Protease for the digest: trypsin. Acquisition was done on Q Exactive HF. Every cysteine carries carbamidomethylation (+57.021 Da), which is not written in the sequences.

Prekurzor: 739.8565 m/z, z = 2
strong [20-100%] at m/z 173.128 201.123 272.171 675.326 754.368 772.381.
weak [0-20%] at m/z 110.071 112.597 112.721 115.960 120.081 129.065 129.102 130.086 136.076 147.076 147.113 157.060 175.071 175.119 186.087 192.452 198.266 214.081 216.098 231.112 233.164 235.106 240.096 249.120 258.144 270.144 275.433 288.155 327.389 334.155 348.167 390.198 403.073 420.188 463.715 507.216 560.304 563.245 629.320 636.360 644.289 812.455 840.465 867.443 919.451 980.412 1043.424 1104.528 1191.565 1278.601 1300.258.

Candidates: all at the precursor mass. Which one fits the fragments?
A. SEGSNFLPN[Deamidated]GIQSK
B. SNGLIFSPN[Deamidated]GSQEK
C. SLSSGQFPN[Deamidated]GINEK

C; SLSSGQFPN[Deamidated]GINEK.

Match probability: 0.99
Identified fragments: 120.081: Imm-F | 129.102: y1-H2O | 130.086: y1-NH3 | 147.076: int. SS-CO | 147.113: y1 | 157.060: int. SS-H2O | 173.128: a2 | 175.071: int. SS | 186.087: int. GQ | 201.123: b2 | 258.144: y2-H2O | 270.144: b3-H2O | 288.155: b3 | 390.198: y3 | 420.188: int. SGQF | 560.304: y5 | 675.326: y6 | 754.368: y7-H2O | 772.381: y7 | 919.451: y8 | 1104.528: y10 | 1191.565: y11 | 1278.601: y12